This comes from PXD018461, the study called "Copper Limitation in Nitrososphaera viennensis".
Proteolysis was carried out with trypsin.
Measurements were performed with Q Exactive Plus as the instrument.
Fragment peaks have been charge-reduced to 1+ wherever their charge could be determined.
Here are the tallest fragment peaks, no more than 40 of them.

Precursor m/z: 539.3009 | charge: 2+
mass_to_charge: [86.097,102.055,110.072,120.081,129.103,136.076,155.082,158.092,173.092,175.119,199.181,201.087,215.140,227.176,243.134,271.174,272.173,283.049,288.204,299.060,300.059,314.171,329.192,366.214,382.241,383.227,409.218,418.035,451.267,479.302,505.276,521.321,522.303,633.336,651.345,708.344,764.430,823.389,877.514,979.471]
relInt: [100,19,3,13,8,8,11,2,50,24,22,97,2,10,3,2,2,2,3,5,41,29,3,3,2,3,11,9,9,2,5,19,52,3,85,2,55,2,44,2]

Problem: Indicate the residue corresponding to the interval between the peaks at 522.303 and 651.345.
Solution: The spacing comes out at 129.042. That corresponds to glutamate (E), residue mass 129.043.

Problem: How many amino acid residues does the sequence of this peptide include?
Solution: The peptide is 9 residues long.

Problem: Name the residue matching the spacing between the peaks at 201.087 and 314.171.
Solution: Spacing 113.084 -> leucine or isoleucine (L/I), residue mass 113.084.

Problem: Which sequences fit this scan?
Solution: AELLEAYLR (almost certain, 99%)

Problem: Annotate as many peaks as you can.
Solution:
86.097,immonium L/I
201.087,b2
651.345,y5
764.430,y6
522.303,y4
173.092,a2
877.514,y7
314.171,b3
175.119,y1
199.181,internal-LL-CO
102.055,immonium E
227.176,internal-LL
451.267,y3
136.076,immonium Y
505.276,y4-NH3
288.204,y2
243.134,internal-EL
633.336,y5-H2O
215.140,internal-EL-CO
158.092,y1-NH3
271.174,y2-NH3

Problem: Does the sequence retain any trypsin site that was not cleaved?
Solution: No site was missed.

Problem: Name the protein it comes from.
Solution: Sjogrens syndrome scleroderma autoantigen 1 (NVIE_001550, A0A060HG48), residues 114 to 122.

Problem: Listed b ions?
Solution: b2 and b3.